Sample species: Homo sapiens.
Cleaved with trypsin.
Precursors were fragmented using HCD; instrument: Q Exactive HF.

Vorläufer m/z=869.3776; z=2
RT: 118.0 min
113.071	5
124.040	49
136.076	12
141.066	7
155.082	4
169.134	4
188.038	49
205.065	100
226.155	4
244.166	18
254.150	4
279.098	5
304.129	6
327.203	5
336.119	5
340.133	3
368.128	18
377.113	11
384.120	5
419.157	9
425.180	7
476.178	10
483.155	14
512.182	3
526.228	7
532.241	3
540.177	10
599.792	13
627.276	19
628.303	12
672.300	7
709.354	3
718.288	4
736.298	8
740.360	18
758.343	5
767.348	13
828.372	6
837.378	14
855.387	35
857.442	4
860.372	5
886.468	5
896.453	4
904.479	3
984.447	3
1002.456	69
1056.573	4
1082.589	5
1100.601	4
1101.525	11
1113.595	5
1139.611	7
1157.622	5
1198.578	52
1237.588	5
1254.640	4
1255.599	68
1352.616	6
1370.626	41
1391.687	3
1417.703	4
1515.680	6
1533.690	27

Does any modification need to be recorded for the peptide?
Yes: oxidation on M2 and phosphorylation on T13.

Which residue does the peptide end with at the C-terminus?
Lysine, symbol K.

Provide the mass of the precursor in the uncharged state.
A neutral mass of 1736.741 Da follows from (m/z − 1.00728) × 2.

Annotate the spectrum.
244.17 y2 | 425.18 y3 | 526.23 y4 | 627.28 y5 | 740.36 y6 | 855.39 y7 | 1002.46 y8 | 1101.53 y9 | 1198.58 y10 | 599.79 y10^2+ | 1255.60 y11 | 628.30 y11^2+ | 1370.63 y12 | 1533.69 y13 | 767.35 y13^2+ | 205.07 b2 | 368.13 b3 | 483.16 b4 | 540.18 b5 | 736.30 b7 | 226.16 y2-H2O | 327.20 y3-H3PO4 | 837.38 y7-H2O | 904.48 y8-H3PO4 | 984.45 y8-H2O | 1100.60 y10-H3PO4 | 1157.62 y11-H3PO4 | 1237.59 y11-H2O | 1352.62 y12-H2O | 1515.68 y13-H2O | 758.34 y13-H2O^2+ | 141.07 b2-CH4SO | 304.13 b3-CH4SO | 419.16 b4-CH4SO | 476.18 b5-CH4SO | 672.30 b7-CH4SO | 718.29 b7-H2O | 340.13 a3 | 512.18 a5 | 860.37 p-H2O^2+ | 155.08 internal GP | 254.15 internal GPV | 279.10 internal YD | 336.12 internal YDG | 384.12 internal TTT[Phospho] | 136.08 immonium Y

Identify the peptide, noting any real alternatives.
GM[Oxidation]YDGPVFDLTTT[Phospho]PK
Probability: 99%
Also possible: none

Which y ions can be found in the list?
y2, y3, y4, y5, y6, y7, y8, y9, y10, y11, y12 and y13.

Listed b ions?
b2, b3, b4, b5 and b7.

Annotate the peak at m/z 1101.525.
The ion at m/z 1101.525 is y9, corresponding to the last 9 residues (VFDLTTTPK), charge 1+.